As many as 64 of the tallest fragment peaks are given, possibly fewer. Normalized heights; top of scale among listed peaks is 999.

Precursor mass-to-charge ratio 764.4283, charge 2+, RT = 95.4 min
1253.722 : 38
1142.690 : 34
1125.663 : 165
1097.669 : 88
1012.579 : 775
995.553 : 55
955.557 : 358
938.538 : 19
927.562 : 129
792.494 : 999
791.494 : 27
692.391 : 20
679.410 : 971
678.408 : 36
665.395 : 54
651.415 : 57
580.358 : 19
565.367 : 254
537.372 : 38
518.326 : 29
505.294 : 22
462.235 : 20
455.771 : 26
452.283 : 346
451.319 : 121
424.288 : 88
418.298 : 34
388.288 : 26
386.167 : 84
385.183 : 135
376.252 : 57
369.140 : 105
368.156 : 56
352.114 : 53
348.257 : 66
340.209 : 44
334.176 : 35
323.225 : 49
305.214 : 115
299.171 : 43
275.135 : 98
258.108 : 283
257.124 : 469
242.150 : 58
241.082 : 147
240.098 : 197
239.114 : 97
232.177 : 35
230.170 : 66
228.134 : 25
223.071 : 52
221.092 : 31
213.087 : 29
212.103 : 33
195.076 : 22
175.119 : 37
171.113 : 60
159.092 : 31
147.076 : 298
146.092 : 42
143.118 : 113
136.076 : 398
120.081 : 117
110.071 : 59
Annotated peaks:
147.08 → y1
275.14 → y2
452.28 → b1
565.37 → b2
679.41 → b3
792.49 → b4
955.56 → b5
1012.58 → b6
1125.66 → b7
1253.72 → b8
257.12 → y2-H2O
258.11 → y2-NH3
385.18 → y3-H2O
386.17 → y3-NH3
938.54 → b5-NH3
995.55 → b6-NH3
424.29 → a1
537.37 → a2
651.42 → a3
927.56 → a5
1097.67 → a7
143.12 → internal-GL-CO
171.11 → internal-GL
221.09 → internal-YG
228.13 → internal-IN
242.15 → internal-LQ
299.17 → internal-GLQ
334.18 → internal-LYG
462.24 → internal-YGLQ
120.08 → immonium F
136.08 → immonium Y
305.21 → cleaved tag
Call: (+304.21)-FINLYGLQQQ
Conf.: confident, 99%
Runners-up: none
PTMs: a TMTpro tag on the N-terminus
Calculated monoisotopic mass: 1526.8418 Da
Share of listed intensity explained: 80%
Bonds covered: 9 of 9
Protein: SLIT-ROBO Rho GTPase activating protein 3 (Srgap3, A0A8I6GHT9)
Location: 534-543
Precursor neutral mass: 1526.842 Da
Termini: one end was not made by the enzyme
Residues whose order the peaks leave open: none

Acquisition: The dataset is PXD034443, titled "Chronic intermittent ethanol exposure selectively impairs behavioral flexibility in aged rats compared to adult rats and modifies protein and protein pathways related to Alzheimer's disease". Organism of origin: Rattus norvegicus. The sample: material: hippocampus; time: aged (70 weeks old at start); tmt mix: ethanol gavage and water gavage rats; fraction: 18. Proteins were subjected to digestion with trypsin. Analysis was carried out on Q Exactive HF.